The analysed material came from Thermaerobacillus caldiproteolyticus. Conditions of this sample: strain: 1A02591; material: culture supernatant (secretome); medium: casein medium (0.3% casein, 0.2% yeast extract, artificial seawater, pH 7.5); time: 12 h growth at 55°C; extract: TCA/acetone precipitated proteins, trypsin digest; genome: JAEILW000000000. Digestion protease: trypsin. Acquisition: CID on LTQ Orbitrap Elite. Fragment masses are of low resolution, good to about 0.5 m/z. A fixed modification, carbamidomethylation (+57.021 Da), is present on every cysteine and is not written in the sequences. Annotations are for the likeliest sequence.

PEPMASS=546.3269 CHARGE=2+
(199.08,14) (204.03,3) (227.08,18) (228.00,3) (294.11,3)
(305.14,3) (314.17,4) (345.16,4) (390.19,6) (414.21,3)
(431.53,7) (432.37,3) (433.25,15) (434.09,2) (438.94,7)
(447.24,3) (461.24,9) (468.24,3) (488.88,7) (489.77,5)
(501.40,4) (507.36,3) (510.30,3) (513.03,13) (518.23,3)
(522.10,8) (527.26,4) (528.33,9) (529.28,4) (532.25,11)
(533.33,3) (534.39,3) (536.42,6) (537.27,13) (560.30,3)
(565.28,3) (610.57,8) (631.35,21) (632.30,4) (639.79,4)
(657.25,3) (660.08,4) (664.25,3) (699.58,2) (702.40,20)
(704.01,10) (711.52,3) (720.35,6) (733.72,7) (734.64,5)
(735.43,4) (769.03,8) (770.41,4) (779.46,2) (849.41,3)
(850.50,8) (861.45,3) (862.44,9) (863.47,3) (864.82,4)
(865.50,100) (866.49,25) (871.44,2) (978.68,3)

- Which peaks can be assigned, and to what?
  a2	199.08
y2	204.03
b2	227.08
y3	305.14
b3	390.19
a4 or y8++	433.25
b4	461.24
y5	532.25
y5 isotope	533.33
prec-H2O++	537.27
b5	560.30
y6	631.35
y6 isotope	632.30
b6-NH3	657.25
y7	702.40
b7-NH3	770.41
y8	865.50
y8 isotope	866.49
b8-NH3	871.44

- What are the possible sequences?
  ILYAVNLTGK
Reliability: 99%
Other possibilities: none

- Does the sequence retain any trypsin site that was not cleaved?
  None.

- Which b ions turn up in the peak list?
  b2, b3, b4 and b5.